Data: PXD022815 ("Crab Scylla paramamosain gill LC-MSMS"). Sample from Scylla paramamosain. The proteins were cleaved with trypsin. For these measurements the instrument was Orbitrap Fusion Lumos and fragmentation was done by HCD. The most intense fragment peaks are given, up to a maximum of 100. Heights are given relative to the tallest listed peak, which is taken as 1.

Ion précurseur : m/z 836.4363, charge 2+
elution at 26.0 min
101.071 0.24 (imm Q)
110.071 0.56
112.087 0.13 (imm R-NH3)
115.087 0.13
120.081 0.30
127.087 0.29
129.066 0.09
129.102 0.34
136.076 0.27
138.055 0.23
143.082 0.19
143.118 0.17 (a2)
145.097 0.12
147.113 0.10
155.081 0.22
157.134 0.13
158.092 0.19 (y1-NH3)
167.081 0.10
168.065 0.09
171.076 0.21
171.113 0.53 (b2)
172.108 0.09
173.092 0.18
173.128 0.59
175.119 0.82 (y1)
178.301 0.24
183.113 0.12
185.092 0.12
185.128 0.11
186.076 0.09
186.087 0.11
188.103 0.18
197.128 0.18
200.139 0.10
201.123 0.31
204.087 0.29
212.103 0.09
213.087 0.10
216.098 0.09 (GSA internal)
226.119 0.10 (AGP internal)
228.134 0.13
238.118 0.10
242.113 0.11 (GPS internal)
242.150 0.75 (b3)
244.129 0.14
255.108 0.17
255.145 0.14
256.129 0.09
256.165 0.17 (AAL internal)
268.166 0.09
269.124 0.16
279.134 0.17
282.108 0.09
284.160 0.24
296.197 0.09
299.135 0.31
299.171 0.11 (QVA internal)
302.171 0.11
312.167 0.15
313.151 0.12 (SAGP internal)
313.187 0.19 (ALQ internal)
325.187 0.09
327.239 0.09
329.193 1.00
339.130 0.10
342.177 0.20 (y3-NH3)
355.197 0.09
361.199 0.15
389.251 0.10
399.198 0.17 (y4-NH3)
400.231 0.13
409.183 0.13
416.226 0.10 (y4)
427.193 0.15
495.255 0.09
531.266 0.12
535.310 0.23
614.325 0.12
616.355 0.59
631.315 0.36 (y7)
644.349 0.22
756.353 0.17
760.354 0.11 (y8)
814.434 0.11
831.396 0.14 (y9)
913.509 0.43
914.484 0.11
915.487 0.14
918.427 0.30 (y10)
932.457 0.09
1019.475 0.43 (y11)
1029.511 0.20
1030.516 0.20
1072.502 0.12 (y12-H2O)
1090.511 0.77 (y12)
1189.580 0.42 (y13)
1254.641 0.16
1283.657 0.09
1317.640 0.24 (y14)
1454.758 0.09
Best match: VAALQVATSAEGSAGPSR
Certainty: confident
Modified residues: none
Calculated monoisotopic mass: 1670.8588 Da
Share of listed intensity explained: 34%
Cleavages seen: 12 of 17
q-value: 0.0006
Source protein: Spectrin beta chain (O3P69_005118, A0AAW0UD94)
Residues: 2375-2392
Cleavage: one end was not made by the enzyme